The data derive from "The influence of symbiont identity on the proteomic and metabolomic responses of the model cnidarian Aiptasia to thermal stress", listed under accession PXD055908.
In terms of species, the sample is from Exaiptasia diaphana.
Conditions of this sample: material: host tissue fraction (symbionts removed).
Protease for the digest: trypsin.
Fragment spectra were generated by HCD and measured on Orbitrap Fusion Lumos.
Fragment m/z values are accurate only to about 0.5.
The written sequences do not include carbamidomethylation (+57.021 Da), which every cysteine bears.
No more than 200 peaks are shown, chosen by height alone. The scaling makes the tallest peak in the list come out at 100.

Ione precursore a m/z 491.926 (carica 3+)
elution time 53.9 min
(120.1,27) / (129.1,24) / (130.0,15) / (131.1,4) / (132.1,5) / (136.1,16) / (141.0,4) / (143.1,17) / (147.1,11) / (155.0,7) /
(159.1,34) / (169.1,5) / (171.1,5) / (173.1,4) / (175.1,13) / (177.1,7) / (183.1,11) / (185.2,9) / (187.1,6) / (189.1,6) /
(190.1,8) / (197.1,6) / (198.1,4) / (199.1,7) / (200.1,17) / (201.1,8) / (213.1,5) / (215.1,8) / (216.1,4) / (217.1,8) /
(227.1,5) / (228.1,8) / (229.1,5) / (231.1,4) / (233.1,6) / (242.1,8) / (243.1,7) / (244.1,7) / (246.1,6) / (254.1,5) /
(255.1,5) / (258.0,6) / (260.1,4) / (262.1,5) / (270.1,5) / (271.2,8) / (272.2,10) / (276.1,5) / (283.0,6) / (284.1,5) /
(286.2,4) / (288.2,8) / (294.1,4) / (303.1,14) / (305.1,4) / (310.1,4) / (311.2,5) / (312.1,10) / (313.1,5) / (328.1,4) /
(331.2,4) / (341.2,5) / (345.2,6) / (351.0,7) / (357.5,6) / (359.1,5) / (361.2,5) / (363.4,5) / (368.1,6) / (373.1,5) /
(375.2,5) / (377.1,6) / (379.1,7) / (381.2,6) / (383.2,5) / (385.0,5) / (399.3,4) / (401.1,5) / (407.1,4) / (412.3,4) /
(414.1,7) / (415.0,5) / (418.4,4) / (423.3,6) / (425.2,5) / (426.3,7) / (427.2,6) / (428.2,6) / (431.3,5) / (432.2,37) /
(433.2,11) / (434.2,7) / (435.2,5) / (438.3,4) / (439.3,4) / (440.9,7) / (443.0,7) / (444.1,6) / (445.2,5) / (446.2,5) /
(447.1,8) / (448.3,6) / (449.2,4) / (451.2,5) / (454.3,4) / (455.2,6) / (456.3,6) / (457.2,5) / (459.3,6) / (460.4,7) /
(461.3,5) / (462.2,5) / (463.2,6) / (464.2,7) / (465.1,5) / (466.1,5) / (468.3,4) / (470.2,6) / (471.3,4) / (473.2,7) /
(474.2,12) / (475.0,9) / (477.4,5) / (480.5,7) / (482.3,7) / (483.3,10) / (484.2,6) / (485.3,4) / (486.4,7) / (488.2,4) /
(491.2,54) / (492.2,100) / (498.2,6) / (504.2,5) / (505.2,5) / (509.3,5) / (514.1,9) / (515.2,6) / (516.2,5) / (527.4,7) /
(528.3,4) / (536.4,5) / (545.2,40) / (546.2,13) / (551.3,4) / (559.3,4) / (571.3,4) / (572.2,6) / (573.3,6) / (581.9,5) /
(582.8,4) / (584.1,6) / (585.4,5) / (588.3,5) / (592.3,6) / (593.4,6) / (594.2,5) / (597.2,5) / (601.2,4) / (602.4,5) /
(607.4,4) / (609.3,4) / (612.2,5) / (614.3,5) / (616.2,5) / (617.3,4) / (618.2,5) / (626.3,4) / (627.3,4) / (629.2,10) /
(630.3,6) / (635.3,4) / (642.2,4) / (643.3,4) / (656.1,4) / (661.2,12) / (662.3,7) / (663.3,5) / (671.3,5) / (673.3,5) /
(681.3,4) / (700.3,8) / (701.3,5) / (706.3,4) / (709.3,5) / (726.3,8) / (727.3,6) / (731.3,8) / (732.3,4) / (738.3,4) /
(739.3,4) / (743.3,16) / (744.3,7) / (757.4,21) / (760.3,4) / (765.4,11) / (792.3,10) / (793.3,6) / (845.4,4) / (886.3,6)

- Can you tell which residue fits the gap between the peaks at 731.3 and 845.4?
  Observed 114.1, residue mass 114.0, matched to asparagine (N).

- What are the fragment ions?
  120.1 F immonium
136.1 b3^2
159.1 W immonium
175.1 y1
200.1 b2
246.1 y2
303.1 y3
432.2 y4
433.2 y4+i
545.2 y5
546.2 y5+i
731.3 y6
732.3 y6+i
743.3 b7
744.3 b7+i
845.4 y7

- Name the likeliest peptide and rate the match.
  * KAAPFNNWLEGAR (99%)

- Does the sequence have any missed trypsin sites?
  1: after K1.